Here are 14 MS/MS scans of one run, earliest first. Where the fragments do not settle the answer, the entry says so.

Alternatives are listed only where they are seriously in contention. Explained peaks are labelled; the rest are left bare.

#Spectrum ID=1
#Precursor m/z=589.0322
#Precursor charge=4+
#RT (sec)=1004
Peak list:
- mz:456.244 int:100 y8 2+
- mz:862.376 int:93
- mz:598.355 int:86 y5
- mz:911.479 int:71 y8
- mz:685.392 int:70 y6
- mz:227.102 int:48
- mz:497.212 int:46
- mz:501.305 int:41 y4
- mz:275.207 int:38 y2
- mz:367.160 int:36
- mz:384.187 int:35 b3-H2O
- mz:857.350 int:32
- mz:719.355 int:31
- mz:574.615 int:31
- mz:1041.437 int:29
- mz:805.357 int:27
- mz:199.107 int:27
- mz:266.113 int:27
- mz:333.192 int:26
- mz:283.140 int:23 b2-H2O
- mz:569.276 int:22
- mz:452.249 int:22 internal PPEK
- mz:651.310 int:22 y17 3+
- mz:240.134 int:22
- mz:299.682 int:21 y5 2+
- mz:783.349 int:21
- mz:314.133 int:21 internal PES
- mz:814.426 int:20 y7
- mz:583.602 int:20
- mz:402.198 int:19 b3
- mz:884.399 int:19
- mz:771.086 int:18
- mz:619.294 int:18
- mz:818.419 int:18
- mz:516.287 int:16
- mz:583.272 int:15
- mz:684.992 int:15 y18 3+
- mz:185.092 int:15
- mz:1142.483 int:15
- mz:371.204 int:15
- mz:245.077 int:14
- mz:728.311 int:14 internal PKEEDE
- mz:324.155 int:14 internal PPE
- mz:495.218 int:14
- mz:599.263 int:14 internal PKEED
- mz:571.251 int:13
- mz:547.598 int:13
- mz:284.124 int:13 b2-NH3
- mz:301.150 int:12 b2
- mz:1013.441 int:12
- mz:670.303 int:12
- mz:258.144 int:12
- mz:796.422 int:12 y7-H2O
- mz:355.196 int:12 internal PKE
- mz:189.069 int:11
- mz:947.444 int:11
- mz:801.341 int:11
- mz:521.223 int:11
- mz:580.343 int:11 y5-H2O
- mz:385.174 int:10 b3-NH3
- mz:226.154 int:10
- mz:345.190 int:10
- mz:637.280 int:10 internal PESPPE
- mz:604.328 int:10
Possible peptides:
1. [+43.0058]-EKTPSPKEEDEEPESPPEKK [90%]
Bonds covered: 8 of 19

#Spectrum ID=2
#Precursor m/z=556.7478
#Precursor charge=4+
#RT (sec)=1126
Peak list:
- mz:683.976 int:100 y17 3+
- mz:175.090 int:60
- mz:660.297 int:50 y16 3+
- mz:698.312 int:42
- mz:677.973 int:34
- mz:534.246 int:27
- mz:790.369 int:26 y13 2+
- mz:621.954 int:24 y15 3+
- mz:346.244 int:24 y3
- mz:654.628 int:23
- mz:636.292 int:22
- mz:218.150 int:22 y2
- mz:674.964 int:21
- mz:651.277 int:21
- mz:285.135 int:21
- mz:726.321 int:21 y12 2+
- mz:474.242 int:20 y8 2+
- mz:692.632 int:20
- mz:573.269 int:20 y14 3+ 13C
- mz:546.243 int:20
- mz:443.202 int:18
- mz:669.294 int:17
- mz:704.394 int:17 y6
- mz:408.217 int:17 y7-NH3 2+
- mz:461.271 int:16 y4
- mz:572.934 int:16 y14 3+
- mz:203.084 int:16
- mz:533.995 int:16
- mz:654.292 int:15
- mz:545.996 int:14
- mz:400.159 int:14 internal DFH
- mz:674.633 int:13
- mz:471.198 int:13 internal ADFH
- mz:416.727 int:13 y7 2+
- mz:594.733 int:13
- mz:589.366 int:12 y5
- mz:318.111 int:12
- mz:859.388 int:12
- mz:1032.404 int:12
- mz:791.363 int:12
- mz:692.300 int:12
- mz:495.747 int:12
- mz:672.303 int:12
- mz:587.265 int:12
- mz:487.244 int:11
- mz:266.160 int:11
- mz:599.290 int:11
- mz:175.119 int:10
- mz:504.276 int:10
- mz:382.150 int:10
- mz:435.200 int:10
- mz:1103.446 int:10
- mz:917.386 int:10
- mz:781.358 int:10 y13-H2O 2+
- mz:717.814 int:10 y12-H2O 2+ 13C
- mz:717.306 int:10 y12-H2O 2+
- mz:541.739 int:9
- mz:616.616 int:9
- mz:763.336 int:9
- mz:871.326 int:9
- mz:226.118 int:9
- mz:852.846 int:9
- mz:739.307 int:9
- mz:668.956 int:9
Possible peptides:
1. [+43.0058]-MADFHKEEMDDQDKDKAK [99%]
Bonds covered: 13 of 17

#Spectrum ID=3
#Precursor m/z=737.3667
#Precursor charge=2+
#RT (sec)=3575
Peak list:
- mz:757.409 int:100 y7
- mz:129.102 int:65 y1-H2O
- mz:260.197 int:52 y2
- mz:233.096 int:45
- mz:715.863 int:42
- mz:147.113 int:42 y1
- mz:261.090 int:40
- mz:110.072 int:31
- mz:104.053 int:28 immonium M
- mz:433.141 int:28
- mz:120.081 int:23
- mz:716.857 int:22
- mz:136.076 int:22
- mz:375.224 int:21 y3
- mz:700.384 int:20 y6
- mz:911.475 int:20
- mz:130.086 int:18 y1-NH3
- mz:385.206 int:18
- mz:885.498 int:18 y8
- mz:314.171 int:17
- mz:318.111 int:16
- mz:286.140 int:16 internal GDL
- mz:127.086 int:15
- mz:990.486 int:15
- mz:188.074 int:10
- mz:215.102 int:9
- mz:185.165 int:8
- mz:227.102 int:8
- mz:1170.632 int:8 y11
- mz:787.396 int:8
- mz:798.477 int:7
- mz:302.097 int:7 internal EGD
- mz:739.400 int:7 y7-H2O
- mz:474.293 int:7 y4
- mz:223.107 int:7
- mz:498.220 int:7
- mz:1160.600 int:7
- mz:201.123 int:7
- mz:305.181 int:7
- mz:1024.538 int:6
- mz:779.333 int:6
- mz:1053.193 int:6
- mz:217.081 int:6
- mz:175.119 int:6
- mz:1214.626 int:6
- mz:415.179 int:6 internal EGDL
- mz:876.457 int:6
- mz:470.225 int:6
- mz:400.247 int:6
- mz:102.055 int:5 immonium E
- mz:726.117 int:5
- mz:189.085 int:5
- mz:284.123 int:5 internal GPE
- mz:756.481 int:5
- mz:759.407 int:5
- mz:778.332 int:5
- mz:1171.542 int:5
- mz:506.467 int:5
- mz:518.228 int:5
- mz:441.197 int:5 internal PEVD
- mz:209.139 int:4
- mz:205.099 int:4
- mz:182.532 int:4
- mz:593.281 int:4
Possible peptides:
1. [+43.0058]-MEGDLKGPEVDIK [90%]
2. MEGDLK[+43.0058]GPEVDIK [10%]
These differ only in where the modification sits.
Bonds covered: 8 of 12

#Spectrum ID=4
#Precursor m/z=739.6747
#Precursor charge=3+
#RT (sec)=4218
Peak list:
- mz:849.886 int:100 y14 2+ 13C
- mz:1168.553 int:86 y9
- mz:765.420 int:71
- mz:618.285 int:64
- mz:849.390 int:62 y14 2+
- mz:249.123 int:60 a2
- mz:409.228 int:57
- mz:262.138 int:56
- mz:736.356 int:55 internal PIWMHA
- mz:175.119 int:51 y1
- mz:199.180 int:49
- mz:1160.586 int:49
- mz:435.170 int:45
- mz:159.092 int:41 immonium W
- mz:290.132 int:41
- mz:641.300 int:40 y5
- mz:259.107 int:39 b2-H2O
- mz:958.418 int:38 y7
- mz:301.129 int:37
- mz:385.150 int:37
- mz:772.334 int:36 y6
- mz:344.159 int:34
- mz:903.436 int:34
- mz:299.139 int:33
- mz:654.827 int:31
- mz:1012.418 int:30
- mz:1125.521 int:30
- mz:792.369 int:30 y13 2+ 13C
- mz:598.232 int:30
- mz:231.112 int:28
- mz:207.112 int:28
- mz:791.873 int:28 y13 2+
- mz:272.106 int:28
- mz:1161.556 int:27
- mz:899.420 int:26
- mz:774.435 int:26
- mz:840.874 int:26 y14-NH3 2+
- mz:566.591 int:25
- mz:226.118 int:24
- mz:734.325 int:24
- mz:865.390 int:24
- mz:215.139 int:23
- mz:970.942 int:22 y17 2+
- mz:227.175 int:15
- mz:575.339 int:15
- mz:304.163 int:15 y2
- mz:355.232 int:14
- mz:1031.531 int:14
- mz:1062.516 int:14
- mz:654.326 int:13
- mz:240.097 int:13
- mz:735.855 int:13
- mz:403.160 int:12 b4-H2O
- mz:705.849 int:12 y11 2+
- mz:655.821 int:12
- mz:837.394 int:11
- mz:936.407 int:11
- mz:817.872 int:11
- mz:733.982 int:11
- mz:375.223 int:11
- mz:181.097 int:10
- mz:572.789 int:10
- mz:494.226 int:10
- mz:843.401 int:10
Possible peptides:
1. EFGSVN[+0.9840]GDNKPIWMHAEER [98%]
Bonds covered: 10 of 18

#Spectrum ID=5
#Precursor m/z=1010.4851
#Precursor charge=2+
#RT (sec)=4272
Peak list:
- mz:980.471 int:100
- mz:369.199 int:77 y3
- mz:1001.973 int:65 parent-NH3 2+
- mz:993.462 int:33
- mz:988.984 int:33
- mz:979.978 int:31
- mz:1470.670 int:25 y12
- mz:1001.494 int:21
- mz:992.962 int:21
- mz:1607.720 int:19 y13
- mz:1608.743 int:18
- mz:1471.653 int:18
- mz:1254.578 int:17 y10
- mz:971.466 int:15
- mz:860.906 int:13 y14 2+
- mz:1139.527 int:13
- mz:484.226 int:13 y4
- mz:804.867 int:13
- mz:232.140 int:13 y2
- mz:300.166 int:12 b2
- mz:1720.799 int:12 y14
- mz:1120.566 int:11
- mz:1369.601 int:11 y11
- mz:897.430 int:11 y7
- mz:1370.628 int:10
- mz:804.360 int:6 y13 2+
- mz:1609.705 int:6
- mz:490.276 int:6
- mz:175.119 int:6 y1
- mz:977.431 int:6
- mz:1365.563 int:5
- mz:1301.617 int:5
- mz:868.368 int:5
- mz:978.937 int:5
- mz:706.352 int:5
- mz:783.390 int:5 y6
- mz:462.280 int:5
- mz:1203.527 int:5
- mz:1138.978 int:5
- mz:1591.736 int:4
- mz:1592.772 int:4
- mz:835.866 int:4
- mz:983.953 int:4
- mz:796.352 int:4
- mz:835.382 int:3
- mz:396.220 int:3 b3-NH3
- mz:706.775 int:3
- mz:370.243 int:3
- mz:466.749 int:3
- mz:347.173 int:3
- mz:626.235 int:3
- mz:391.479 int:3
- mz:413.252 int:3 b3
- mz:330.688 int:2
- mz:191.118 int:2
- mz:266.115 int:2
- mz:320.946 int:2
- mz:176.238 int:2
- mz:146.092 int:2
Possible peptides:
1. [+43.0058]-QKLHTDDELNWLDHGR [99%]
Bonds covered: 11 of 15

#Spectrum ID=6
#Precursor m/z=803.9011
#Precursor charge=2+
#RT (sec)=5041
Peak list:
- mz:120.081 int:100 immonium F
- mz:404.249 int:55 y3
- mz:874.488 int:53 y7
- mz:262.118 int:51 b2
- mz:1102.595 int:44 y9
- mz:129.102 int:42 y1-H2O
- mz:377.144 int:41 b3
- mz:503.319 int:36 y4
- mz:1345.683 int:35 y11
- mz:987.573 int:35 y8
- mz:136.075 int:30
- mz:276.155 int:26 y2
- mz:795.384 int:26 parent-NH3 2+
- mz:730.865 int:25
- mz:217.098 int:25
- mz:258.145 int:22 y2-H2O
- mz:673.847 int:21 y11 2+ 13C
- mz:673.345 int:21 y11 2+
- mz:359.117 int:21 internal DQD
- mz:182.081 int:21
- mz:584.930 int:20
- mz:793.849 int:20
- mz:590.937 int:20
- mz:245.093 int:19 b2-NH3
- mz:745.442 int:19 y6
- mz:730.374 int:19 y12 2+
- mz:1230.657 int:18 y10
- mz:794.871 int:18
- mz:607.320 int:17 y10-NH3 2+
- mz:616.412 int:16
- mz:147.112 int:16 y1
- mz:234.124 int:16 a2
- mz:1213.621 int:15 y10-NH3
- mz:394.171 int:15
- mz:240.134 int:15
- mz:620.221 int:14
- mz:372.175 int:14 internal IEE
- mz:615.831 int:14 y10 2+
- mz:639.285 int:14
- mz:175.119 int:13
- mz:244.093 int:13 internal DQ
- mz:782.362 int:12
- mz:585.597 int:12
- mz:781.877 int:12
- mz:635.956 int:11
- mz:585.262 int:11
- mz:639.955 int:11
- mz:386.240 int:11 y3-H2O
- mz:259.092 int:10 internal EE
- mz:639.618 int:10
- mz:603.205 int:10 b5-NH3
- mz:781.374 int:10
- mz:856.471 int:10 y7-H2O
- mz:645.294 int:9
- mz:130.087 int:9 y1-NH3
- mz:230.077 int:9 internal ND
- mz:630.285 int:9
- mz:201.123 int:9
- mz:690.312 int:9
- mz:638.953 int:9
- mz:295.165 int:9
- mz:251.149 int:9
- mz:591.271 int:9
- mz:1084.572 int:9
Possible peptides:
1. FNDQDIEEIVKEK [99%]
Bonds covered: 11 of 12

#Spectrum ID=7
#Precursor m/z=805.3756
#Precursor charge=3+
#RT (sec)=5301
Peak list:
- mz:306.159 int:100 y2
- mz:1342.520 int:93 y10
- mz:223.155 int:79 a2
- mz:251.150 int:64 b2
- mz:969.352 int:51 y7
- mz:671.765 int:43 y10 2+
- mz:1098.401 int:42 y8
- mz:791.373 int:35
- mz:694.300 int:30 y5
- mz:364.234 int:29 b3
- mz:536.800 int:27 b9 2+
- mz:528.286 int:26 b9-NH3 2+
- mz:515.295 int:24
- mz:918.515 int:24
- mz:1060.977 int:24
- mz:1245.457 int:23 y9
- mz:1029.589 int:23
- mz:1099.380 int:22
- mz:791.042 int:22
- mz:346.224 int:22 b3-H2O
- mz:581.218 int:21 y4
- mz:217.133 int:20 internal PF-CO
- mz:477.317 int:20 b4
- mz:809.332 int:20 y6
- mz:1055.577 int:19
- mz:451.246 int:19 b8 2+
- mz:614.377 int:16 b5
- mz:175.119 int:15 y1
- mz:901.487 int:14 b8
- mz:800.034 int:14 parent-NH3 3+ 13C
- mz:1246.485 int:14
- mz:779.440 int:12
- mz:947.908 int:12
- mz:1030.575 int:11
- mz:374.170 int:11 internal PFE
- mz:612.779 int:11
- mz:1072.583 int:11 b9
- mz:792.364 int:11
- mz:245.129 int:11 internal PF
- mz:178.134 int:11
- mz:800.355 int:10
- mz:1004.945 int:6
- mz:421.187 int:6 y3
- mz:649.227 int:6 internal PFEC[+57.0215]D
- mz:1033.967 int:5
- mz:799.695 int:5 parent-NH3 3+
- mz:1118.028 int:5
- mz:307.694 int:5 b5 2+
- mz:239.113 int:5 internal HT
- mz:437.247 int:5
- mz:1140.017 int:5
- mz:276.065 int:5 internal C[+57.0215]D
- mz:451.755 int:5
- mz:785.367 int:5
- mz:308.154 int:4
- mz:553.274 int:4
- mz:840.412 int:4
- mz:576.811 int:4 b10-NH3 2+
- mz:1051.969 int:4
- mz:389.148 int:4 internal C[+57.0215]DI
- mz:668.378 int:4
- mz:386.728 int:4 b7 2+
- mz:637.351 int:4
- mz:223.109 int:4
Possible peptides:
1. HILIHTGEK[+43.0058]PFEC[+57.0215]DIC[+57.0215]DMR [99%]
Bonds covered: 16 of 18

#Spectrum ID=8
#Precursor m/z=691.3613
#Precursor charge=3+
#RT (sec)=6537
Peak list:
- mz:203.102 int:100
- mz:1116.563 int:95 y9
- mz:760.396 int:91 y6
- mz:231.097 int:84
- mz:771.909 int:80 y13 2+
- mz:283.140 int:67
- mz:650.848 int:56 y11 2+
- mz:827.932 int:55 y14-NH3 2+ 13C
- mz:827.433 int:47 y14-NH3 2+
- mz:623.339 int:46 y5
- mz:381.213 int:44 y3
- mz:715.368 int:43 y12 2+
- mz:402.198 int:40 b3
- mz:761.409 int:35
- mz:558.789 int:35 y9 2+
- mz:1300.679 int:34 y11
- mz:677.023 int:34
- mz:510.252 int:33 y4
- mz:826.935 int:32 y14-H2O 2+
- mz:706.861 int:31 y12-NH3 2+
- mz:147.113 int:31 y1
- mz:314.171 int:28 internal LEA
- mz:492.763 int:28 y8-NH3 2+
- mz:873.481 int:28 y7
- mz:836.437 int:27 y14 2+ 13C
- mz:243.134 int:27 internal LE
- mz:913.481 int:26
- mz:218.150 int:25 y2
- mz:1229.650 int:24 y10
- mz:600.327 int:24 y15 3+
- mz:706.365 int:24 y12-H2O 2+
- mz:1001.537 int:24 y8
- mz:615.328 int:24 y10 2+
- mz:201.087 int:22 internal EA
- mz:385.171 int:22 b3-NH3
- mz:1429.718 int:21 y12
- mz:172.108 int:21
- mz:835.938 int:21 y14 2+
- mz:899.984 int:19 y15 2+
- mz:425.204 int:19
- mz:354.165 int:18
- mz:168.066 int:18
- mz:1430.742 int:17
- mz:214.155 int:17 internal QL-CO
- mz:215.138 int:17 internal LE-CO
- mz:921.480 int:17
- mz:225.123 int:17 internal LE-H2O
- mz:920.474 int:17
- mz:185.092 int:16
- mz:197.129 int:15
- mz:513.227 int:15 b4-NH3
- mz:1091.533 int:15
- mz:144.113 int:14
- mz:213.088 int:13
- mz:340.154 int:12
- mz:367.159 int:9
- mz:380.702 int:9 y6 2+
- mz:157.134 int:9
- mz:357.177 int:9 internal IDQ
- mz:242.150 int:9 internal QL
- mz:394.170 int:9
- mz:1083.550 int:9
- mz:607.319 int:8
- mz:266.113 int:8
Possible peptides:
1. [+43.0058]-TEKQLEAIDQLHLEYAK [65%]
2. TEK[+43.0058]QLEAIDQLHLEYAK [30%]
These differ only in where the modification sits.

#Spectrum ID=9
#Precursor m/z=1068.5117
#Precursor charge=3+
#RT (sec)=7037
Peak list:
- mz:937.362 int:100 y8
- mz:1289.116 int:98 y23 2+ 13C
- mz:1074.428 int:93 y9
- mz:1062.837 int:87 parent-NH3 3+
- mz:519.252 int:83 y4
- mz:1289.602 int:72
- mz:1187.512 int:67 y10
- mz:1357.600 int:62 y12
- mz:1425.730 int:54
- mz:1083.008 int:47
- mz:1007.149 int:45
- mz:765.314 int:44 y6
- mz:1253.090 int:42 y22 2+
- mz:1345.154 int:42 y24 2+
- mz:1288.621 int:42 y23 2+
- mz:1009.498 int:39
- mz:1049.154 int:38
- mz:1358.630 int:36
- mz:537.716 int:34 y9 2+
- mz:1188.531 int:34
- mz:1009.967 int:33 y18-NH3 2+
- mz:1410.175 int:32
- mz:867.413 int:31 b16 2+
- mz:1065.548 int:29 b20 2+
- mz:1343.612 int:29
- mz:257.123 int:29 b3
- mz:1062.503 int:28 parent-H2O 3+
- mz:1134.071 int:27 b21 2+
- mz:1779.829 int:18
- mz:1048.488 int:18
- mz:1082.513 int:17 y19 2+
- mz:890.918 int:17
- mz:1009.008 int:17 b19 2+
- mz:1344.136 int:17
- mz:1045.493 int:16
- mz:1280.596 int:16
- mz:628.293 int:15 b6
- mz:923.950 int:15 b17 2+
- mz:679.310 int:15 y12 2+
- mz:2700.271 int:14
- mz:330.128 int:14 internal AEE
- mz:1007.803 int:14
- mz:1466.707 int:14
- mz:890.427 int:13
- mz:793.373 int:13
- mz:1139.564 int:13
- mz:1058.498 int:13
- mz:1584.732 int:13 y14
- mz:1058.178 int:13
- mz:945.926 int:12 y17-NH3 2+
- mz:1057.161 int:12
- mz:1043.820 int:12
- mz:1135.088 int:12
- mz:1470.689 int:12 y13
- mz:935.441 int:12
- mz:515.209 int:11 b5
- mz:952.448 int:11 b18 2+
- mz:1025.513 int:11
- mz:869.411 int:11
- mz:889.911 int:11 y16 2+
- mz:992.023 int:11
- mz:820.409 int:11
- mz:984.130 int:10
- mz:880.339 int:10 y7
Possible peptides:
1. ANAEELANNLKQEGHNLGLLHGDMDQSER [99%]
Bonds covered: 16 of 28

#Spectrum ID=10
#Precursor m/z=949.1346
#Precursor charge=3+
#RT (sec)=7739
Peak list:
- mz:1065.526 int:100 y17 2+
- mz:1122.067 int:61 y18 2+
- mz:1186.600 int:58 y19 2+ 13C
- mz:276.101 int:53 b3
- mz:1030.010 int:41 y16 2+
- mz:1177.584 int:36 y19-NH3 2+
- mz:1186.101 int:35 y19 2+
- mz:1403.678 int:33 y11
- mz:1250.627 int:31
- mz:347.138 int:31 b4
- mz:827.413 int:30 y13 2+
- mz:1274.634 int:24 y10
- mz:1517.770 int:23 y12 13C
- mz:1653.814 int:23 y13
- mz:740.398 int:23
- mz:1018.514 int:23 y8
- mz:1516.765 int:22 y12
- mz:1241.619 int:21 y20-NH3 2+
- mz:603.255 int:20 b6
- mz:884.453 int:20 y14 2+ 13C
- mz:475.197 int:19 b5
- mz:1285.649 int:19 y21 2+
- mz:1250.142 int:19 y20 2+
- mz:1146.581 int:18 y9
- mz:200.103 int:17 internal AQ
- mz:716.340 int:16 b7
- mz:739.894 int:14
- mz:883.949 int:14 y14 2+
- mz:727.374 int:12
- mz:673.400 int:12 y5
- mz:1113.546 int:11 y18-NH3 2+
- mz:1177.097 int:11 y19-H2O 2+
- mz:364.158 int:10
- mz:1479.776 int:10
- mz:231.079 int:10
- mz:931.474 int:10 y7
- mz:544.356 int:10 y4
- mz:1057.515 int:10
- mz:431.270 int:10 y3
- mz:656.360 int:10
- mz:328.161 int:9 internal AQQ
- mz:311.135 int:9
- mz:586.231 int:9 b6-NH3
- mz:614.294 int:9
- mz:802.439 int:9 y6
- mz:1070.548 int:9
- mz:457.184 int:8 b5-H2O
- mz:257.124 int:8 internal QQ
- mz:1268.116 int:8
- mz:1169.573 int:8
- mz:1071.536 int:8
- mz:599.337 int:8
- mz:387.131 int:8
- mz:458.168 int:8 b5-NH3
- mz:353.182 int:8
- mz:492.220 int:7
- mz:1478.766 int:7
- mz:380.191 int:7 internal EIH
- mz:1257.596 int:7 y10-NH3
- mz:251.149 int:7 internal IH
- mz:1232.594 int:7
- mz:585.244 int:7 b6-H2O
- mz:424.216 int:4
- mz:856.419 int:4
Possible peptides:
1. SGMAQQIAYEIHLEQQSEEELQKR [99%]
Bonds covered: 18 of 23

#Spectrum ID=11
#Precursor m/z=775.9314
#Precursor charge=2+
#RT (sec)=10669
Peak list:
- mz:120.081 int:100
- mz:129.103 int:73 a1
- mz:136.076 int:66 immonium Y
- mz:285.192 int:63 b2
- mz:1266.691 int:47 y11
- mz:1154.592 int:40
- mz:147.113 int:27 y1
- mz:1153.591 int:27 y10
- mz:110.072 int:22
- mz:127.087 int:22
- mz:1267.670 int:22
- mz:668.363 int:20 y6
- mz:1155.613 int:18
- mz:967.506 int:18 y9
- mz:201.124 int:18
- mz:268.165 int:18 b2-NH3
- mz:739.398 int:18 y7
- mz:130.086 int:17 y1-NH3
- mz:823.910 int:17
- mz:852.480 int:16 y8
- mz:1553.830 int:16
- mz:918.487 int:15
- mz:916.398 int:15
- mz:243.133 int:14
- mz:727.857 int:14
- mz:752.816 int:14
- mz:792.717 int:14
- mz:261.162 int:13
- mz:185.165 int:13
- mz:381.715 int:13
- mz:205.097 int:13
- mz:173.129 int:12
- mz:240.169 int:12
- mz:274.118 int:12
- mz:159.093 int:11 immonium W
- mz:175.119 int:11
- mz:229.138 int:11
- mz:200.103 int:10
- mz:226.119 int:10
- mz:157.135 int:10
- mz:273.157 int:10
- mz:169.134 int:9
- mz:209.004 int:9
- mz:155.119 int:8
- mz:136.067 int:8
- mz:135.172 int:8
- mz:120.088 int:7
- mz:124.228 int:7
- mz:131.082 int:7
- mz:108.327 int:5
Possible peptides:
1. [+43.0058]-LKLWDLASGTLYK [99%]
Bonds covered: 7 of 12

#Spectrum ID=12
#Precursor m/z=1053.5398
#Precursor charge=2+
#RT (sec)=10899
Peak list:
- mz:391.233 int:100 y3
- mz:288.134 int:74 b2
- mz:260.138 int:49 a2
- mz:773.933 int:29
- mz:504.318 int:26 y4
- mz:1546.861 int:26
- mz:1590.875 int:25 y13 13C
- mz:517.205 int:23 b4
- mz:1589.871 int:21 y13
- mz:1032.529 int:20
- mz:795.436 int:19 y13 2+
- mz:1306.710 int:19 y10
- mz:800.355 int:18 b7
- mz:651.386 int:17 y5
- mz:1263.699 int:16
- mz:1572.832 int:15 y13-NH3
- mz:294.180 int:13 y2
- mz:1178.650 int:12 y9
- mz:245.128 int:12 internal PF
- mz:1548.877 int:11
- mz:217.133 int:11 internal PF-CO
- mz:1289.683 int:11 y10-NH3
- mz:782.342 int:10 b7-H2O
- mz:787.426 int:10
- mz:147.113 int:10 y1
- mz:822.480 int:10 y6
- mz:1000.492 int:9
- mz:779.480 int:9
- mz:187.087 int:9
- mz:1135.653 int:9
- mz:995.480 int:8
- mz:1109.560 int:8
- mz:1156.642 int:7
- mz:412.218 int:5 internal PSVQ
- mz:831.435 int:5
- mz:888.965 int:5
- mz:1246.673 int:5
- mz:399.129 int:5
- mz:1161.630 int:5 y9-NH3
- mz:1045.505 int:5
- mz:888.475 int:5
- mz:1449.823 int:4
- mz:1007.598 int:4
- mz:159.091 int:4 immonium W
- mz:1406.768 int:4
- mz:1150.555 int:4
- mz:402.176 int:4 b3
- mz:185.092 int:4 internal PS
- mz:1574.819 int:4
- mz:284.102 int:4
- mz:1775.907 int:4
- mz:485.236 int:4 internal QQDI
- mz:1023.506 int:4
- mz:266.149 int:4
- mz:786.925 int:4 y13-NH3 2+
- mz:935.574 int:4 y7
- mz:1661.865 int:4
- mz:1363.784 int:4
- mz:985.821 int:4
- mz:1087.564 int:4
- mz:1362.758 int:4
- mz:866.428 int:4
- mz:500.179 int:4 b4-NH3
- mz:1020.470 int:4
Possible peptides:
1. TWNDPSVQQDIK[+43.0058]FLPFK [99%]
Bonds covered: 12 of 16

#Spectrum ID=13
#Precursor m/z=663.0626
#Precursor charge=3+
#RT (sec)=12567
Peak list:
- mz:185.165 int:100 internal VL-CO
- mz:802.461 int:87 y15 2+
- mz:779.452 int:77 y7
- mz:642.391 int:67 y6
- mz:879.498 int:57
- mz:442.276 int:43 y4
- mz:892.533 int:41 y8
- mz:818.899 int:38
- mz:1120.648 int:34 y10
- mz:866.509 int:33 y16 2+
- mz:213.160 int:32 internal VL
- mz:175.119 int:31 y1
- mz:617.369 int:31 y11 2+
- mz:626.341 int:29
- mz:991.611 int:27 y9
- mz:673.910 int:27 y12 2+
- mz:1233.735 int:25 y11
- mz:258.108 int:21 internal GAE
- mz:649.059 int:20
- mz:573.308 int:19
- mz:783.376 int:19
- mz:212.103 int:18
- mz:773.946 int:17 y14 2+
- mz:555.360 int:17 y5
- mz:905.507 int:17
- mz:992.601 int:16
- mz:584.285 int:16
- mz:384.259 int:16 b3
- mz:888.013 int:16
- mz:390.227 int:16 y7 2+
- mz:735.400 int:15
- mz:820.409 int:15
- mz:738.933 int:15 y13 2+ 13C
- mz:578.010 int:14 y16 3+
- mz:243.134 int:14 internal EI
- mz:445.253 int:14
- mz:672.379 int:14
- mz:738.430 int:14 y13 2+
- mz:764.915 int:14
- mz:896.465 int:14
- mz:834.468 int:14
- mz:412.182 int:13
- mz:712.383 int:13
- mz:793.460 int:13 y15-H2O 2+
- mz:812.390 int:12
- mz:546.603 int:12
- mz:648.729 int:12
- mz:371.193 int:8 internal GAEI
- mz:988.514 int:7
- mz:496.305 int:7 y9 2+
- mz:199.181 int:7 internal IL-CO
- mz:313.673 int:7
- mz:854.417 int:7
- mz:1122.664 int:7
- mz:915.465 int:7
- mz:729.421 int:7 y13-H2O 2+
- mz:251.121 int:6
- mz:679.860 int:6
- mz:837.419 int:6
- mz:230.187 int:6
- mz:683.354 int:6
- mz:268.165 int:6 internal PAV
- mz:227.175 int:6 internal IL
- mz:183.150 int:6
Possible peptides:
1. [+43.0058]-VIKGAEILEVLHSLPAVR [95%]
Bonds covered: 14 of 17

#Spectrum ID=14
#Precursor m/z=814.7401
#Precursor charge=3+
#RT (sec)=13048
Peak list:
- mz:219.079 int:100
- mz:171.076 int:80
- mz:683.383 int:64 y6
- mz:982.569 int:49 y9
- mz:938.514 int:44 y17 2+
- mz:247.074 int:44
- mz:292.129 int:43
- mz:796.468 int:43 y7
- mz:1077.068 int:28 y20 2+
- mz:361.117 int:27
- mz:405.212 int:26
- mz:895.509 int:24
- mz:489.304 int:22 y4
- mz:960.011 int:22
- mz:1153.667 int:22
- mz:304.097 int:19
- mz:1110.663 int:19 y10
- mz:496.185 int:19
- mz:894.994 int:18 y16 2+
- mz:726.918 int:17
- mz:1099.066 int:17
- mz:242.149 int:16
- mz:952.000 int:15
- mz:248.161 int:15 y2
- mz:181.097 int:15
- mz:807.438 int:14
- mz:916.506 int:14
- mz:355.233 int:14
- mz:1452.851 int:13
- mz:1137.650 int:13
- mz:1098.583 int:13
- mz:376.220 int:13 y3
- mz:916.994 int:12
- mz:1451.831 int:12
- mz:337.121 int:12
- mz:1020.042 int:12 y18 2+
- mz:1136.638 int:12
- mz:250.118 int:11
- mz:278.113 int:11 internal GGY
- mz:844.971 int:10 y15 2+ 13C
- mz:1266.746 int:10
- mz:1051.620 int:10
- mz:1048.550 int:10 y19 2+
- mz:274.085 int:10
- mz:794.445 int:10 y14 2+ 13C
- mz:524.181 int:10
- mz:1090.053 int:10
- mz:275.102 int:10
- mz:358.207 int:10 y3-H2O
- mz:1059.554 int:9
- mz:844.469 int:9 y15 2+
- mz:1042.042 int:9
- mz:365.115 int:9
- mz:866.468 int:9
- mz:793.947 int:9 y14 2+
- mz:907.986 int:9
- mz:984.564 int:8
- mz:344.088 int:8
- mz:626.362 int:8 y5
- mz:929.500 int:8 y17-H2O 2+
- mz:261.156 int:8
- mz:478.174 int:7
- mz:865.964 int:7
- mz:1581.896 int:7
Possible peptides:
1. [+43.0058]-DMGGYSTTTDFIKSVIGHLQTK [95%]
Bonds covered: 15 of 21

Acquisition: The sample comes from Homo sapiens. The peptides result from digestion with trypsin. Precursor fragmentation: HCD.